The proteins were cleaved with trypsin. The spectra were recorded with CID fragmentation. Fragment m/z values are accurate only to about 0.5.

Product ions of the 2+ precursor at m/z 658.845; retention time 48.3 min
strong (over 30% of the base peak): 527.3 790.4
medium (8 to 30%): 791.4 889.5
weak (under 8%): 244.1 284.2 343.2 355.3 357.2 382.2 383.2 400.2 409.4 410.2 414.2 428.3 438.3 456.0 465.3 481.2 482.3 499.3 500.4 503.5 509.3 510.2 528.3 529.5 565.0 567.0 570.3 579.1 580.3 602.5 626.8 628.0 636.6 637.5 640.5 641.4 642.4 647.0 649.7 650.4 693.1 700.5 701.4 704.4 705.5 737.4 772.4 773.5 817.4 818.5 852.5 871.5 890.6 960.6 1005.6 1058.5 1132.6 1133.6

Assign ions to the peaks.
  465.3 y4
  580.3 y5
  790.4 y7
  889.5 y8
  960.6 y9
  1132.6 y11
  567.0 y11^2+
  357.2 b4
  428.3 b5
  527.3 b6
  737.4 b8
  772.4 y7-18
  410.2 b5-18
  509.3 b6-18
  499.3 a6
  510.2 b6-18 iso1
  528.3 b6 iso1
  773.5 y7-18 iso1
  791.4 y7 iso1
  890.6 y8 iso1
  1133.6 y11 iso1

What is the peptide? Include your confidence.
1. LAGDAVPLDGFNK - 99%

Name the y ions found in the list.
y4, y5, y7, y8, y9 and y11.

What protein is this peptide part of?
PTS system, fructose-specific IIC component (SAMN02745229_00588, A0A1M5TQ28, Butyrivibrio fibrisolvens), residues 404 to 416.